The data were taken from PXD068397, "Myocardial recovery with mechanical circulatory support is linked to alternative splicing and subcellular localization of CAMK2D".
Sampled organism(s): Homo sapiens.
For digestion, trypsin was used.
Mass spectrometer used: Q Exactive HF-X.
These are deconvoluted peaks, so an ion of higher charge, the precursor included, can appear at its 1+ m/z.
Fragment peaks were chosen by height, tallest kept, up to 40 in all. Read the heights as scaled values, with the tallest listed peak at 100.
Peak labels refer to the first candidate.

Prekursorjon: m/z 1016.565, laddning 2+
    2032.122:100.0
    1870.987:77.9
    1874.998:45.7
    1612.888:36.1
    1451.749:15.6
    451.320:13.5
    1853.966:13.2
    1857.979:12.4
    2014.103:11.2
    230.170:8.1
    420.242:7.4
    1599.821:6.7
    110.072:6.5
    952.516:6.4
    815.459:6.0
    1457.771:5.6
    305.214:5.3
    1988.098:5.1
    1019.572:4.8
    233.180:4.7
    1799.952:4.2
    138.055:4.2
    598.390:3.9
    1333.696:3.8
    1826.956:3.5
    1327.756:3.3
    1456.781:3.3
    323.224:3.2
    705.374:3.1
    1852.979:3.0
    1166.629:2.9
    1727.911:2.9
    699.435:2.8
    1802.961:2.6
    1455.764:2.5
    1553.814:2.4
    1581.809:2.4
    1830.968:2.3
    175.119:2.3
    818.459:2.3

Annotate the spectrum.
mz,ion
451.320,y1 +K[+304.2071]
598.390,y2 +F
699.435,y3 +T
1327.756,y8
1612.888,y11 +GVE
420.242,b1 +[+304.2071]-D
705.374,b4 +GVE
818.459,b5 +L
1333.696,b9
1581.809,b11 +TF
1553.814,a11
2032.122,precursor
305.214,tag ion

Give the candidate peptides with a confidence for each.
[+304.2071]-DGVELTREETFK[+304.2071] [very strong]

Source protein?
Myosin-binding protein C, cardiac-type (MYBPC3, Q14896), residues 489 to 500.

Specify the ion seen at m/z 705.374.
m/z: 705.374 | Ion: b4 | Description: the first 4 residues (DGVE), charge 1+

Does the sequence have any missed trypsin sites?
n = 1; after R7.

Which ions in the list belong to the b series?
b1, b4, b5, b9 and b11.